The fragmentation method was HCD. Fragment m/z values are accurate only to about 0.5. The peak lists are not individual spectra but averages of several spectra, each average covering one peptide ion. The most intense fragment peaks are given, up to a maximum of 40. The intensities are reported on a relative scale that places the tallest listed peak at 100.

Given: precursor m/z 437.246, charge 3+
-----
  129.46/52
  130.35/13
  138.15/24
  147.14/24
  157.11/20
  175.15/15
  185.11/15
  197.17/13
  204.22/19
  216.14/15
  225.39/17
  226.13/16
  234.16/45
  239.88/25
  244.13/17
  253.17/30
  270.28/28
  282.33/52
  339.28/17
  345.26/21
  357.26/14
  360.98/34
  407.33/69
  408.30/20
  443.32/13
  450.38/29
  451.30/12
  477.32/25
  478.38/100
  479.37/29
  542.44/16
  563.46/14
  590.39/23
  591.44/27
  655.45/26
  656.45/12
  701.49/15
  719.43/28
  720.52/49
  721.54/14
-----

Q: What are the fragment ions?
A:
y1 +K 147.14
y2 +S 234.16
y4 +NE 477.32
y5 +L 590.39
y6 +E 719.43
b2 +LR 270.28
b3 +H 407.33
b3++ 204.22
b4 +A 478.38
b4++ 239.88
b5 +I 591.44
b6 +E 720.52
b6++ 360.98
y3-H2O 345.26
a4 450.38
b3 13C 408.30
b4 13C 479.37
b6 13C 721.54

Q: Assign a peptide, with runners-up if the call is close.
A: LRHAIELNESK (confident)

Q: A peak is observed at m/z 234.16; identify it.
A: What appears at m/z 234.16 is y2, namely the last 2 residues (SK), charge 1+.

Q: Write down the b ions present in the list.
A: b2, b3, b4, b5 and b6.

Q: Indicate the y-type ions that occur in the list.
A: y1, y2, y4, y5 and y6.